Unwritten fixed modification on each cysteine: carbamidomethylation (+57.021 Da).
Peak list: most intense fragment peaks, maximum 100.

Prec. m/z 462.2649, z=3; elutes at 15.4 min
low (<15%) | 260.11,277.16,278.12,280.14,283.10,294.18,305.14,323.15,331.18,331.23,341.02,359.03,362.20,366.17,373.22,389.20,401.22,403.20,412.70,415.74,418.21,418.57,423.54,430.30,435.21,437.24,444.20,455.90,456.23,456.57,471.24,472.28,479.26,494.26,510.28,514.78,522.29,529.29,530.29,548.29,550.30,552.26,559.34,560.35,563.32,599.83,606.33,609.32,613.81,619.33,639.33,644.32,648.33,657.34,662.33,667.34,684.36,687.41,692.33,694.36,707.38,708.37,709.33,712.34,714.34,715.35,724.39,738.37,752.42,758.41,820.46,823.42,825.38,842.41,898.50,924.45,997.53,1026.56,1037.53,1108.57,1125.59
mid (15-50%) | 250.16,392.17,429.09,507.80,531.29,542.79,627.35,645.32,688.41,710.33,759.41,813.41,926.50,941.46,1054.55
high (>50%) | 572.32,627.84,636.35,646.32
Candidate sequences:
#1 IQEAIREDVIAK: 0.99
Monoisotopic mass: 1383.7722 Da; Precursor mass error: +0.5 ppm; Explained intensity: 30%; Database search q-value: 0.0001; Species: Myxococcus xanthus; Precursor neutral mass: 1383.773 Da; Stretches of unproven order: R6-D8, I10-K12
Matched peaks: 636.35 y11²⁺ | 572.32 y10²⁺ | 627.84 y11-NH3²⁺ | 507.80 y9²⁺ | 1054.55 b9 | 627.35 y11-H2O²⁺ | 1037.53 b9-NH3 | 430.30 y4 | 563.32 y10-H2O²⁺ | 331.23 y3 | 472.28 y8²⁺ | 1026.56 a9 | 415.74 y7²⁺

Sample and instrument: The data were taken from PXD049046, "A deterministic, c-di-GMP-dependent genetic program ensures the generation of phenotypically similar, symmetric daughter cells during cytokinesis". The sample material stems from Myxococcus xanthus. For digestion, trypsin was used. Precursors were fragmented using HCD; instrument: Orbitrap Exploris 480.